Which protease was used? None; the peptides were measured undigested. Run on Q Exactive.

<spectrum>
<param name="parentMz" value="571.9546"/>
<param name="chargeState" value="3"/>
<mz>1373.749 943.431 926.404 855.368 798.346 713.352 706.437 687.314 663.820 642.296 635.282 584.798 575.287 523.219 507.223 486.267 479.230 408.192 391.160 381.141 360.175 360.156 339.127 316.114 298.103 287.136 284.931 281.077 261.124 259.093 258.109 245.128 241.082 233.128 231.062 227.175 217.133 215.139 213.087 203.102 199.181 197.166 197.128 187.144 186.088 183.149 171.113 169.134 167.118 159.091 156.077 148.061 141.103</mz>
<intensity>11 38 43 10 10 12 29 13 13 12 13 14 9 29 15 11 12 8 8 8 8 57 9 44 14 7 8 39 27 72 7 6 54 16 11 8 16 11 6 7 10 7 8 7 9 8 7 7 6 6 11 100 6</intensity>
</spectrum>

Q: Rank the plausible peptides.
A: YPFDFQGAKIITGQE [98%]

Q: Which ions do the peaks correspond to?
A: 148.06: y_1 | 186.09: internal-QG | 187.14: internal-IT-CO | 197.13: internal-IT-H2O | 199.18: internal-II-CO | 215.14: internal-IT | 217.13: internal-PF-CO | 227.18: internal-II | 233.13: a_2 | 245.13: internal-PF | 258.11: y_2-H2O | 259.09: y_2-NH3 | 261.12: b_2 | 287.14: internal-TGQ | 316.11: y_3-NH3 | 360.16: internal-PFD | 391.16: internal-DFQ | 408.19: b_3 | 507.22: internal-PFDF | 523.22: b_4 | 575.29: b_10-H2O(2+) | 635.28: internal-PFDFQ | 798.35: b_6 | 855.37: b_7 | 926.40: b_8

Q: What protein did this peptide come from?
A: Ectonucleoside triphosphate diphosphohydrolase 1 (Entpd1, P55772, Mus musculus), residues 159 to 173.

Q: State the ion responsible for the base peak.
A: At m/z 148.061: y_1, corresponding to the last residue (E), charge 1+.

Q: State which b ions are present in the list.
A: b2, b3, b4, b6, b7 and b8.